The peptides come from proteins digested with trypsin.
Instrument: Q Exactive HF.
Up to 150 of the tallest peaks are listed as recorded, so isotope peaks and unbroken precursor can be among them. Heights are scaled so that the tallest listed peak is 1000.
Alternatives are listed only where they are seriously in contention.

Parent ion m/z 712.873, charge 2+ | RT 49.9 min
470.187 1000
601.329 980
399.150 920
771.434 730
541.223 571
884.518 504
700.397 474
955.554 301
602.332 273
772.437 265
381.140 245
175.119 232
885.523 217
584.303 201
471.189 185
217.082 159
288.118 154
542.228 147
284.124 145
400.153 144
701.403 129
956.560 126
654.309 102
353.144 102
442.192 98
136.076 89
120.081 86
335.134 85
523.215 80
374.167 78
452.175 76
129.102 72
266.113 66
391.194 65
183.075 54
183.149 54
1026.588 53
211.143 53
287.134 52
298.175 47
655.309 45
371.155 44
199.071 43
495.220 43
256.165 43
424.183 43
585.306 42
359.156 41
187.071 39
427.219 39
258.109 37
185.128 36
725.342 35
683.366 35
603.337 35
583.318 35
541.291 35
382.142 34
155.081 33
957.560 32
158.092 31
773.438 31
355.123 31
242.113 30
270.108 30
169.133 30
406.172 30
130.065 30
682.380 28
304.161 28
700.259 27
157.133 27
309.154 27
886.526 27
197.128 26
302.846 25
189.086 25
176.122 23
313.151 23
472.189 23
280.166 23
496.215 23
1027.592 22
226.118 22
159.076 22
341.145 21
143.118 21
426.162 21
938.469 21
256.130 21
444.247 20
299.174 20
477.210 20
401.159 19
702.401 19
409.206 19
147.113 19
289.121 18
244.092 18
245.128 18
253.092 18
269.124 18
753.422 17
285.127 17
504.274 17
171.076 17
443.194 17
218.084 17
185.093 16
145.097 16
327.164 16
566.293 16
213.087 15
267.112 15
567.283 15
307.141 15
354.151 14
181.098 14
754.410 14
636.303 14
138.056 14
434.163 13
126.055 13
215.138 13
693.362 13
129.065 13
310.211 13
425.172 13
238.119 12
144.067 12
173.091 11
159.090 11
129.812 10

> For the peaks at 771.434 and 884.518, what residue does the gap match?
The residue matching the gap of 113.084 is leucine or isoleucine (L/I), residue mass 113.084.

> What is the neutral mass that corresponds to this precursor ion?
In daltons, 1423.731, from (m/z − 1.00728) × 2.

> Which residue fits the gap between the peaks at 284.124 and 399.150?
Difference 115.026, in line with aspartate (D) (residue mass 115.027).

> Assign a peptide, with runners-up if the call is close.
1. [-17.0265]-QATDAALAVPLSER (confidence 0.99)

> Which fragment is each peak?
145.10  internal AT-CO
155.08  a2+
157.13  internal AL-CO
158.09  y1-NH3+
159.08  internal DA-CO
169.13  internal VP-CO
173.09  internal AT
175.12  y1+
176.12  y1+ isotope
183.08  b2+
183.15  internal PL-CO
185.13  internal AL
187.07  internal DA
189.09  internal TD-CO
197.13  internal VP
199.07  internal TD-H2O
211.14  internal PL
217.08  internal TD
218.08  internal TD isotope
256.13  a3+
256.17  internal AAL
258.11  internal DAA
266.11  b3-H2O+
270.11  internal ATD-H2O
280.17  internal PLS-H2O
284.12  b3+
285.13  b3+ isotope
287.13  y2-NH3+
288.12  internal ATD
289.12  internal ATD isotope
298.18  internal PLS
304.16  y2+
310.21  internal VPL
359.16  internal ATDA
371.16  a4+
374.17  y3-NH3+
381.14  b4-H2O+
382.14  b4-H2O+ isotope
391.19  y3+
399.15  b4+
400.15  b4+ isotope
401.16  b4+ 2nd isotope
427.22  internal PLSE
442.19  a5+
443.19  a5+ isotope
452.18  b5-H2O+
470.19  b5+
471.19  b5+ isotope
472.19  b5+ 2nd isotope
504.27  y4+
523.22  b6-H2O+
541.22  b6+
542.23  b6+ isotope
583.32  y5-H2O+
584.30  y5-NH3+
585.31  y5-NH3+ isotope
601.33  y5+
602.33  y5+ isotope
603.34  y5+ 2nd isotope
636.30  b7-H2O+
654.31  b7+
655.31  b7+ isotope
682.38  y6-H2O+
683.37  y6-NH3+
700.40  y6+
701.40  y6+ isotope
702.40  y6+ 2nd isotope
725.34  b8+
753.42  y7-H2O+
754.41  y7-NH3+
771.43  y7+
772.44  y7+ isotope
773.44  y7+ 2nd isotope
884.52  y8+
885.52  y8+ isotope
886.53  y8+ 2nd isotope
955.55  y9+
956.56  y9+ isotope
957.56  y9+ 2nd isotope
1026.59  y10+
1027.59  y10+ isotope

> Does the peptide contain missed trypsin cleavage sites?
No.

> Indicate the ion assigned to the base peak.
m/z 470.187 is labelled b5+, which refers to the first 5 residues (QATDA), charge 1+.

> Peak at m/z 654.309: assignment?
m/z 654.309 is labelled b7+, which refers to the first 7 residues (QATDAAL), charge 1+.

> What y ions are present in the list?
y1, y2, y3, y4, y5, y6, y7, y8, y9 and y10.